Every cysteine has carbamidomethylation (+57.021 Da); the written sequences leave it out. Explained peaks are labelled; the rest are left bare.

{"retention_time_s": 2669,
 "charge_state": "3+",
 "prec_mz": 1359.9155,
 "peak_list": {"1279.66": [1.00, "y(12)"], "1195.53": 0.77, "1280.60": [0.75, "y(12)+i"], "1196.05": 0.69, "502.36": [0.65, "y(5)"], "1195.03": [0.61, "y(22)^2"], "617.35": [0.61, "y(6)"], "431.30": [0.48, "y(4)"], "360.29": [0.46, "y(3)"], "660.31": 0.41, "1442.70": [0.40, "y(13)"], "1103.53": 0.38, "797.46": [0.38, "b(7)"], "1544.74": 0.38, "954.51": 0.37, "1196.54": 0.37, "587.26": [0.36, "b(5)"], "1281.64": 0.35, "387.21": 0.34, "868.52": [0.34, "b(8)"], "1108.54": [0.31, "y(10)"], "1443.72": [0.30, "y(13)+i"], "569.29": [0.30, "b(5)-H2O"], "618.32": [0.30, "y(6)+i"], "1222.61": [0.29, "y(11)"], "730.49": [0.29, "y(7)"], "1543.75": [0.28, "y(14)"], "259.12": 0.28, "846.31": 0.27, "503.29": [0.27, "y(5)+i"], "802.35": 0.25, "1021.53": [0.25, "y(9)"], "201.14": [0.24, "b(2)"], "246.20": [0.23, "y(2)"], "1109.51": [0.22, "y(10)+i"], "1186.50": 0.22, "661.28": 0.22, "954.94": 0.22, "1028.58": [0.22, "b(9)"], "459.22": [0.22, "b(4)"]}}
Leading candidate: TVEEQPIACTMQWDPMCGVDGETYGNSCMLDAANVK
Est. probability: 0.99
Modifications: only the fixed ones
Calculated monoisotopic mass: 4076.7029 Da
Precursor error: +5.3 ppm
Share of listed intensity explained: 64%
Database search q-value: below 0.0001
Source protein: Protease inhibitor Kazal-type (Nmar_1250, A9A1G7)
Protein positions: 34-69
Neutral mass: 4076.725 Da

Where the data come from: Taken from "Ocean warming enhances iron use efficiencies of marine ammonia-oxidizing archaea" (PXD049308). The sample was taken from Nitrosopumilus maritimus SCM1. The sample: strain: SCM1; material: whole cells; medium: trace metal clean medium with 1 mM ammonia. The digestion used trypsin. What were the spectra measured on? Orbitrap Fusion. Low-resolution MS/MS; allow 0.5 m/z on fragment masses.